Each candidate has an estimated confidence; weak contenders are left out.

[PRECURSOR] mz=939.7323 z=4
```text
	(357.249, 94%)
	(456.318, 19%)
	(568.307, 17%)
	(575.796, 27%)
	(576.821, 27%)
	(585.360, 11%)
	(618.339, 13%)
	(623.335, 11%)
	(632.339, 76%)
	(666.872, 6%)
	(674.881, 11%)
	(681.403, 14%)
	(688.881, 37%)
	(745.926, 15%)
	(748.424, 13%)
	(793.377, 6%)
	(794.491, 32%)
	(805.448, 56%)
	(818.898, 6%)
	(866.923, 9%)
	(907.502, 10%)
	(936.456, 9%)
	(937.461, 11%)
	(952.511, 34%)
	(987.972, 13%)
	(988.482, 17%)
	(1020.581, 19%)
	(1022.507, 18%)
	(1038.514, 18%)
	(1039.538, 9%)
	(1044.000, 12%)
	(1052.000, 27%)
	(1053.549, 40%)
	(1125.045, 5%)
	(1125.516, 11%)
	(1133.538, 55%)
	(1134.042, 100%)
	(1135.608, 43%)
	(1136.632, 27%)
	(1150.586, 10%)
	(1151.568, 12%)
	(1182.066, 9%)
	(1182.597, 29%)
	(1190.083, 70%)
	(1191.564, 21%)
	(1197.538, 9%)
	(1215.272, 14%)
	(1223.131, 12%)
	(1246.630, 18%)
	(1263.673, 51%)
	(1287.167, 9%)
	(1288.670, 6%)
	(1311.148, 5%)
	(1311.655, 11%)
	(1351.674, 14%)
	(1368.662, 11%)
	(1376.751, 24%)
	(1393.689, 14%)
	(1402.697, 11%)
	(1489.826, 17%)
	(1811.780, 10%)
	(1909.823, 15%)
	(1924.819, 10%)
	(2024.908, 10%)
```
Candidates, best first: {"LPILRSNPEDQILYQTERYNEETFGYEVPIK as its M+1 isotope": "90%"}
Cleavages seen: 18 of 30; Organism: Homo sapiens
Peak identities:
357.249	y3
456.318	y4
568.307	b10 2+
585.360	y5
623.335	b11-H2O 2+
632.339	b11 2+
681.403	PILRSN internal
688.881	b12 2+
748.424	y6
794.491	b7
805.448	y7
937.461	y15 2+
952.511	y8
987.972	y16 2+
988.482	y16 2+ isotope
1020.581	b9
1052.000	y17 2+
1053.549	y9
1125.045	y18-NH3 2+
1133.538	y18 2+
1134.042	y18 2+ isotope
1135.608	b10
1182.597	y10
1190.083	y19 2+
1246.630	y20 2+
1263.673	b11
1287.167	b21 2+
1311.655	y11
1351.674	b22 2+
1376.751	b12
1393.689	b23-NH3 2+
1489.826	b13

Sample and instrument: This sample is of Homo sapiens origin. Sample details: strain: U2OS; treatment: hydroxyurea; time: 2 h; extract: His10-SUMO-2 conjugate purification (denaturing). Digestion of the proteins employed trypsin. Fragmentation was done with HCD.